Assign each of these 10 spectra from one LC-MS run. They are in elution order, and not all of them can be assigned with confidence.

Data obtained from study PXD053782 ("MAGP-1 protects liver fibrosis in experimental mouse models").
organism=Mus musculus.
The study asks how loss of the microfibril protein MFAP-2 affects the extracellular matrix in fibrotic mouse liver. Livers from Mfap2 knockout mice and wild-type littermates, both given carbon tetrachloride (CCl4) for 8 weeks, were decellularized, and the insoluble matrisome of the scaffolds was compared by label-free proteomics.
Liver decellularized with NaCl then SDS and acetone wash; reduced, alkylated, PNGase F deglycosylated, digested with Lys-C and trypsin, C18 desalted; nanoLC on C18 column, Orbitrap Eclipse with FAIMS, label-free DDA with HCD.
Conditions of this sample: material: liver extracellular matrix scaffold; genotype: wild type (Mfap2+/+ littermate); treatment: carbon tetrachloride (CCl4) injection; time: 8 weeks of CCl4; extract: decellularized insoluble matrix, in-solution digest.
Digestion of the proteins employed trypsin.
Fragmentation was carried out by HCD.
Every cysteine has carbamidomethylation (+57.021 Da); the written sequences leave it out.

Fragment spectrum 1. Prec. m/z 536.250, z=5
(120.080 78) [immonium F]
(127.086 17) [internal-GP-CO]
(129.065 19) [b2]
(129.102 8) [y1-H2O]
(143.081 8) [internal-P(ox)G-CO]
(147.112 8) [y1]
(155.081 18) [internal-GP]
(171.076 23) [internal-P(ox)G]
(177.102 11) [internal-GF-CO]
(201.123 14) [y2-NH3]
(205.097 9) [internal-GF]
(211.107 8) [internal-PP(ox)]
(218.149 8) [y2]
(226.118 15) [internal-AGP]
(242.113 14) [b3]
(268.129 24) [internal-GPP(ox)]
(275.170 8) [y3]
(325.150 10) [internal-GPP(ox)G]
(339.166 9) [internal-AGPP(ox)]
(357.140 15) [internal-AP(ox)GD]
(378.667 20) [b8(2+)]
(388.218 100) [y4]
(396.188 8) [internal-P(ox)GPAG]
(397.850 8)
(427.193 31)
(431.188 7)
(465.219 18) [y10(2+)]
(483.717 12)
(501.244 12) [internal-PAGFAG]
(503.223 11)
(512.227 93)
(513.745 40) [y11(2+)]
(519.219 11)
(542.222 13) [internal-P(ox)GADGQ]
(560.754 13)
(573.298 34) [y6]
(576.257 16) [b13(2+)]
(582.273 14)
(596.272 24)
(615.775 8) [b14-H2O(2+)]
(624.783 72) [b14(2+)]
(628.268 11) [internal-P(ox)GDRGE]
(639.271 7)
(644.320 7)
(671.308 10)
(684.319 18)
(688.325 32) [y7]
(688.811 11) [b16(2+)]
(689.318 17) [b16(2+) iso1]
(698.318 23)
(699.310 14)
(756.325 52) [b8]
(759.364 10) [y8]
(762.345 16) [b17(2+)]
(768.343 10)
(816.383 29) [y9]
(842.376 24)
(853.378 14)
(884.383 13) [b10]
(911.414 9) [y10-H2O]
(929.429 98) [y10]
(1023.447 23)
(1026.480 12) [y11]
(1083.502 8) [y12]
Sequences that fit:
* GAP(ox)GDRGEAGPP(ox)GPAGFAGPP(ox)GADGQP(ox)GAK: medium

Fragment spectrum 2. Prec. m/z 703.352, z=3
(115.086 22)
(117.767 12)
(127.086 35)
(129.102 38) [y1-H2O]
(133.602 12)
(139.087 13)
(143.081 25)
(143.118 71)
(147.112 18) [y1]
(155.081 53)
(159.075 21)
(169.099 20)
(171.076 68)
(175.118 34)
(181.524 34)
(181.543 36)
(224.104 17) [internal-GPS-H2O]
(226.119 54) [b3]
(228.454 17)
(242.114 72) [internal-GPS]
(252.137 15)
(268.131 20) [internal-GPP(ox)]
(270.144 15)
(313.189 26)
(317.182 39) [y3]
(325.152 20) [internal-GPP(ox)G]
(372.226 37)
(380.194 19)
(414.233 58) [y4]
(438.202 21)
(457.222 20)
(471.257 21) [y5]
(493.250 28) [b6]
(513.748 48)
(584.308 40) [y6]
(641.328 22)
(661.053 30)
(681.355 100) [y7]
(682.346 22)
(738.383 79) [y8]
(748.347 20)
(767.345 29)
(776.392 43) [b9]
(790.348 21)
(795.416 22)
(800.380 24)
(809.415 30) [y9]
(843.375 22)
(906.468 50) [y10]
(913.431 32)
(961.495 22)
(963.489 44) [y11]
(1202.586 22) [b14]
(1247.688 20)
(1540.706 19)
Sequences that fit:
* AGPP(ox)GPP(ox)GLQGPSGPAGPP(ox)GPP(ox)GK: low
* AGPPGP(ox)P(ox)GLQGPSGPAGPP(ox)GPP(ox)GK: very low
* AGP(ox)PGPP(ox)GLQGPSGPAGPP(ox)GPP(ox)GK: very low
Positional isomers that this scan does not fully resolve.

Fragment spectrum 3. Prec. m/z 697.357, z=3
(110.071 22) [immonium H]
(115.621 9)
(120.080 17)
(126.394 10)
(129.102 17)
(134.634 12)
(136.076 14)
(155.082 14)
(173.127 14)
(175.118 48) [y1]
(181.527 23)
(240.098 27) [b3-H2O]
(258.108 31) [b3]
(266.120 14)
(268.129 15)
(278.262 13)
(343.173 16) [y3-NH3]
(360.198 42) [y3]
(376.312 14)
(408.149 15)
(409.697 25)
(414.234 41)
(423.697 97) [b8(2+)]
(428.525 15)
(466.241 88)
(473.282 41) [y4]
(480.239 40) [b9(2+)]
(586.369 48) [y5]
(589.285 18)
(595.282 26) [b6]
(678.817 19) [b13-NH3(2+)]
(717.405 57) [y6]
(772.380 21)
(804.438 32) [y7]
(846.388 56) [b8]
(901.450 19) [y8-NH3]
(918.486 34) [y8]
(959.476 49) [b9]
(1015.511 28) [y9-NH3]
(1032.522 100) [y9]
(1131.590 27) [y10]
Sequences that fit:
* (fo)-GATLSHHNIVNNSMLIGQR: fairly high
Formula: C87H144N30O28S
Bonds covered: 12 of 18
Protein: Medium-chain acyl-CoA ligase ACSF2, mitochondrial (Acsf2, Q8VCW8)

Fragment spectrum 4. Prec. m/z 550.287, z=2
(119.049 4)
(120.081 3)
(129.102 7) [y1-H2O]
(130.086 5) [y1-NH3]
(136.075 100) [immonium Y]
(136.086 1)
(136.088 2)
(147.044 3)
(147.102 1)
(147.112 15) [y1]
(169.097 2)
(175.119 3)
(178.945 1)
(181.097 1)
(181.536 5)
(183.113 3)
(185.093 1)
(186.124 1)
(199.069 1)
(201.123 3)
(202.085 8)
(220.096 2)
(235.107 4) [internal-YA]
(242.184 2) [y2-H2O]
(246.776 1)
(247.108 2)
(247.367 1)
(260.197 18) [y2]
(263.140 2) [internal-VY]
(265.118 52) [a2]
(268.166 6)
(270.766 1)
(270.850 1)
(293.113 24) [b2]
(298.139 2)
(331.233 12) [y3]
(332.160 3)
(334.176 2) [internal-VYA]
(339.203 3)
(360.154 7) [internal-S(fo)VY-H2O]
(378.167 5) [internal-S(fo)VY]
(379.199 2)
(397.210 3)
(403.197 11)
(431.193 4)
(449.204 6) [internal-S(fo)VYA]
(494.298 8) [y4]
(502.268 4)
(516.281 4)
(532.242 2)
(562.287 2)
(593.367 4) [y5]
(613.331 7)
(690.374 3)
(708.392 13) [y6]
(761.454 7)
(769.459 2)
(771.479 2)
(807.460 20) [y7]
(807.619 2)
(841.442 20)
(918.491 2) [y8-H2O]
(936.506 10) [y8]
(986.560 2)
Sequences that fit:
* YEVS(fo)VYALK: fairly high
Formula: C52H78N10O16
Bonds covered: 8 of 8
Protein: Fibronectin (Fn1, P11276)

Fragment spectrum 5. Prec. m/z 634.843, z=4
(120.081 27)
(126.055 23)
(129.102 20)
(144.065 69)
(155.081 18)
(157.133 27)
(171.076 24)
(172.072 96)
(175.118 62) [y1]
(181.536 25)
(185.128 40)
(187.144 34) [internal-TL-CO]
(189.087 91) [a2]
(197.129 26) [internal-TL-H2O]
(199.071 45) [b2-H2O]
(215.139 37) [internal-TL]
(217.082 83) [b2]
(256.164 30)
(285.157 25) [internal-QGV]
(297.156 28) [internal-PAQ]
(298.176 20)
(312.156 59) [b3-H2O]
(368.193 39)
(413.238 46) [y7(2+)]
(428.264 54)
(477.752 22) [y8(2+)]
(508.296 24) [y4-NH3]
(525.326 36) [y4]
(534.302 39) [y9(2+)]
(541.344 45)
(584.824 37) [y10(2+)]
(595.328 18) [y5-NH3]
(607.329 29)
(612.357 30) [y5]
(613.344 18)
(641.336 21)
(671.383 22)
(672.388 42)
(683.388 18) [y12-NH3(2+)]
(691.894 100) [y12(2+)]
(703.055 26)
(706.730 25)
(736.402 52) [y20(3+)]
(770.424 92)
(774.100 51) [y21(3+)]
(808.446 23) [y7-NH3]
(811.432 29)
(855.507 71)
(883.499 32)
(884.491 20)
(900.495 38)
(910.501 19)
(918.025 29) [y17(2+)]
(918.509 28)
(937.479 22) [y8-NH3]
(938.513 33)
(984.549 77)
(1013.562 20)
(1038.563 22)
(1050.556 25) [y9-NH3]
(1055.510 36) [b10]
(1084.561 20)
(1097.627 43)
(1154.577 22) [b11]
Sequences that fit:
* DTLTS(fo)RPAQGVITTLENVSPPRR: medium
* DTLT(fo)SRPAQGVITTLENVSPPRR: very low
Positional isomers that this scan does not fully resolve.
Protein: Fibronectin (Fn1, P11276)

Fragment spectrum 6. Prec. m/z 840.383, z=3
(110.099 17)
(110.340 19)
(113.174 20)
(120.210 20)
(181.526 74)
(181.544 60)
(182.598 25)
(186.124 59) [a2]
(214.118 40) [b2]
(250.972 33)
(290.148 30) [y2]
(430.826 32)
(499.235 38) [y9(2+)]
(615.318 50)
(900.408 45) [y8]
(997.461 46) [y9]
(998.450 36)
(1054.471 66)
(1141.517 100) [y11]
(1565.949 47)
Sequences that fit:
* NVMSAFGLTDDQVSGPPS(fo)APTEDR: very low
* NVMSAFGLTDDQVSGPPSAPT(fo)EDR: very low
Positional isomers that this scan does not fully resolve.

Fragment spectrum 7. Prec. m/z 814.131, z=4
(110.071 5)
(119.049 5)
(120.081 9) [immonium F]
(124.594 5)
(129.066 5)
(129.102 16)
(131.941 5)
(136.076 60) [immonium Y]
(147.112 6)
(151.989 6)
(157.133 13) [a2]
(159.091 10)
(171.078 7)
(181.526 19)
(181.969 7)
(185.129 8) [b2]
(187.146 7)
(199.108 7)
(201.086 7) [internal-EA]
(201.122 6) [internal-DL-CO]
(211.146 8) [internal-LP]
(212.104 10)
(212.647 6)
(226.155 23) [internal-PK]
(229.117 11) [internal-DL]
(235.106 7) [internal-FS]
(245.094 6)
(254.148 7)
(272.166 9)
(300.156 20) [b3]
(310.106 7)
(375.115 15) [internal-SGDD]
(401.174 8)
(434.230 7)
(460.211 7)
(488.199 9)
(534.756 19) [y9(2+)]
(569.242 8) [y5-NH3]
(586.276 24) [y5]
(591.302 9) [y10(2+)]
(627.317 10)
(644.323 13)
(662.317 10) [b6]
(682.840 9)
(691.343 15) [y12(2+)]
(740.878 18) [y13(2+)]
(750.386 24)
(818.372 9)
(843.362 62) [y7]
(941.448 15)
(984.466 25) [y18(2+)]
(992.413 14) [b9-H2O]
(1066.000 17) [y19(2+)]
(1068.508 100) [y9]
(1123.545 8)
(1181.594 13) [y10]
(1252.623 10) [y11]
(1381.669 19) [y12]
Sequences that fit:
* IAN(deam)FSQSCTLYSGDDLVEALPKPCPGCPR: fairly high
Formula: C139H217N37O47S3
Bonds covered: 12 of 28
Protein: Kininogen-1 (Kng1, O08677)

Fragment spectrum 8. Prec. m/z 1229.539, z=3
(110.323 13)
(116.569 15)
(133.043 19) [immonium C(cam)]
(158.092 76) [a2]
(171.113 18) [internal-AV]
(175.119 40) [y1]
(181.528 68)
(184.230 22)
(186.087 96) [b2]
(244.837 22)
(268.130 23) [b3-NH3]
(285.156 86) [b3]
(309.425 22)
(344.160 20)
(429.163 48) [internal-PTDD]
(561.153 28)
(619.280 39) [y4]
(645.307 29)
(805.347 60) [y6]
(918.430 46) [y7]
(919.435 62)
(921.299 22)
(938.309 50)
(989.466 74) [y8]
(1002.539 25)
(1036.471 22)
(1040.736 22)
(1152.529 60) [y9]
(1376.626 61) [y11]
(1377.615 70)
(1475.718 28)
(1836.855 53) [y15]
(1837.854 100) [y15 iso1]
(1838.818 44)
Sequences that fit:
* NAVSEGLNQPTDDSCFDPYTVSHYAIGEEWER: fairly high
Formula: C159H228N42O58S
Bonds covered: 10 of 31
Protein: Fibronectin (Fn1, P11276)

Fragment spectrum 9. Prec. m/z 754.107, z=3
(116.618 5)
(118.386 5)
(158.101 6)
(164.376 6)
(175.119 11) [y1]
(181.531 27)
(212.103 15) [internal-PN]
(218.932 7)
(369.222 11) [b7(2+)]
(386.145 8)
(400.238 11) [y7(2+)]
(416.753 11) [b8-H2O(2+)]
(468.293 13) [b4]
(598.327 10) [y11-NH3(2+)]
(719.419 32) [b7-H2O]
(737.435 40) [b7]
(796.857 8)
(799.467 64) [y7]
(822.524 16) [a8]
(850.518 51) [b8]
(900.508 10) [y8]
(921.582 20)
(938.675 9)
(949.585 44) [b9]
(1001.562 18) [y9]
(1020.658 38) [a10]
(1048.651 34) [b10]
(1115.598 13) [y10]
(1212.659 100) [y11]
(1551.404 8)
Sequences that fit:
* (fo)-RLGIPATIVVPNTTPALTIER: fairly high
Formula: C101H174N28O30
Bonds covered: 10 of 20
Protein: L-serine dehydratase/L-threonine deaminase (Sds, Q8VBT2)

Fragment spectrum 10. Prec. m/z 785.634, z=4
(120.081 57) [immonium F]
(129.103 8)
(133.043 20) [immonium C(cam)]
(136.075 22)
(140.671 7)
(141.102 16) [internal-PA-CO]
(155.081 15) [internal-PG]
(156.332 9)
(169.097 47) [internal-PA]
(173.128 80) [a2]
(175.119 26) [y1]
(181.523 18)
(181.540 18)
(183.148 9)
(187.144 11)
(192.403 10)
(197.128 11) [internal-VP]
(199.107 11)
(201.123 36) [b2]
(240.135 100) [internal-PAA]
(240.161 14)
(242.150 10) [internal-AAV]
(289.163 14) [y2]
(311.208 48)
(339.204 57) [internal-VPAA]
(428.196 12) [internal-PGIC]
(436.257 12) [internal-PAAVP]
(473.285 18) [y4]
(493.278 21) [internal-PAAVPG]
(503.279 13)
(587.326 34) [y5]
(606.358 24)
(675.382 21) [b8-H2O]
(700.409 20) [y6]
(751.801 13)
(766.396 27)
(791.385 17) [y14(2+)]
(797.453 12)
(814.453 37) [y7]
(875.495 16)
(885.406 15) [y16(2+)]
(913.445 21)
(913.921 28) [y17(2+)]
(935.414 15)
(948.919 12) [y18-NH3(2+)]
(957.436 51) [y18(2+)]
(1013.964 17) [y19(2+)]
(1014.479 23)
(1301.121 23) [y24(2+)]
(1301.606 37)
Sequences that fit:
* TVPAAVPGICFLSGGMSEEDATLNLNAINR plus a sodium ion in place of a proton (+21.982 Da), site not determined: low